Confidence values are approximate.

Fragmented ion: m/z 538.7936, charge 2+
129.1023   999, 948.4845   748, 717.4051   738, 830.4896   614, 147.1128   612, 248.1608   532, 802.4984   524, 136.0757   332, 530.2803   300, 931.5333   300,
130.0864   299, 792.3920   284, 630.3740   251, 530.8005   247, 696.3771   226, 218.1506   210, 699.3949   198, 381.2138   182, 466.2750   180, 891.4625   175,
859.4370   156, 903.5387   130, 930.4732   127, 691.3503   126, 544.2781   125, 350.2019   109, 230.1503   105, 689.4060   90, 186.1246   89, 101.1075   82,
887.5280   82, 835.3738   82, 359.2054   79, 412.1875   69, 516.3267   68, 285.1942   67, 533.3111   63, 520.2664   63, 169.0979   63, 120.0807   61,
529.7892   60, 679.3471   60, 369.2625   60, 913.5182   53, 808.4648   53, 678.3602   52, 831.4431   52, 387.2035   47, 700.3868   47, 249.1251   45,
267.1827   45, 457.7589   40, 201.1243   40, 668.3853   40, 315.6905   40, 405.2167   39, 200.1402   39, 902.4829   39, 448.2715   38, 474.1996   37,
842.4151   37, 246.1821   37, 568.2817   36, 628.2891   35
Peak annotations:
ion	m/z
a1	101.1075
imm F	120.0807
y1-H2O	129.1023
y1-NH3	130.0864
imm Y	136.0757
y1	147.1128
b2-NH3	169.0979
b2	186.1246
y2-H2O	200.1402
y2-NH3	201.1243
y2	218.1506
TF internal	249.1251
b3-H2O	267.1827
b3	285.1942
y3	381.2138
GVTF internal	405.2167
TFY internal	412.1875
p-H2O++	529.7892
p-NH3++	530.2803
b5	533.3111
y4	544.2781
b6-H2O	678.3602
b6-NH3	679.3471
y5	691.3503
b6	696.3771
y6	792.3920
a7	831.4431
b7-NH3	842.4151
b7	859.4370
y7	891.4625
a8	902.4829
b8	930.4732
y8	948.4845
Best match: KGVTFYYAK (confident)
Formula: C53H77N11O13; Monoisotopic mass: 1075.5702 Da; Error: +2.2 ppm; Intensity explained: 54%; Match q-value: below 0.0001; Organism: Cellulophaga lytica; Precursor neutral mass: 1075.573 Da

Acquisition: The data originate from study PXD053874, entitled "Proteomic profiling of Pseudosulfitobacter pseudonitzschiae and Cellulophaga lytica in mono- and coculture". The study covers Cellulophaga lytica and Pseudosulfitobacter pseudonitzschiae. Recorded for this sample: material: cells from agar colonies; medium: RMAR agar (1.2% agar). Peptides were produced with trypsin as the protease. Spectra were recorded on Orbitrap Exploris 480 using HCD fragmentation.